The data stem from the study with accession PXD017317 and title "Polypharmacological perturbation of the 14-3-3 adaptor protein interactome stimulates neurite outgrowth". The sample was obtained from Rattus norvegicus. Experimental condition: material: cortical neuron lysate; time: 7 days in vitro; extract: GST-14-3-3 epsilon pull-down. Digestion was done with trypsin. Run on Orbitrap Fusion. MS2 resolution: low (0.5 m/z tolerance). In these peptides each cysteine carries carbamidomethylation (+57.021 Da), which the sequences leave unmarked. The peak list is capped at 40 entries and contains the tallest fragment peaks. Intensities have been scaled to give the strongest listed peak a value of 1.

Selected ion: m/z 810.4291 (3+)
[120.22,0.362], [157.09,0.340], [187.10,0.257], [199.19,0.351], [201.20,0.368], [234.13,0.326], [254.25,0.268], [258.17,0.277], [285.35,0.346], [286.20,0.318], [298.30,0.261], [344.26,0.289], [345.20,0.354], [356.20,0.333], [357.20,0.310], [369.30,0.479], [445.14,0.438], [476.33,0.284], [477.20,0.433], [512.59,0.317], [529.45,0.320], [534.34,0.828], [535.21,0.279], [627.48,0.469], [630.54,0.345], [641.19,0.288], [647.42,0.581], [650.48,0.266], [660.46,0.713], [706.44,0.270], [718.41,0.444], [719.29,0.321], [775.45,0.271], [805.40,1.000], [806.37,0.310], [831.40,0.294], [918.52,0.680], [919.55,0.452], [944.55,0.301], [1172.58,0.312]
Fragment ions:
m/z 234.13: y2+
m/z 477.20: y4+
m/z 534.34: y5+
m/z 647.42: y6+
m/z 718.41: y7+
m/z 805.40: y8+
m/z 918.52: y9+
m/z 187.10: b2+
m/z 831.40: b8+
m/z 944.55: b9+
m/z 344.26: y3-H2O+
m/z 641.19: b13-H2O++
m/z 535.21: y5+ 13C
m/z 806.37: y8+ 13C
m/z 919.55: y9+ 13C
Match: EGISINCGLLALGNVISALGDQSK - 0.90
PTMs: only the fixed ones | Monoisotopic mass: 2428.2632 Da | Share of listed intensity explained: 44% | Protein match: Kinesin-like protein KIF21B (Kif21b, F1M5N7)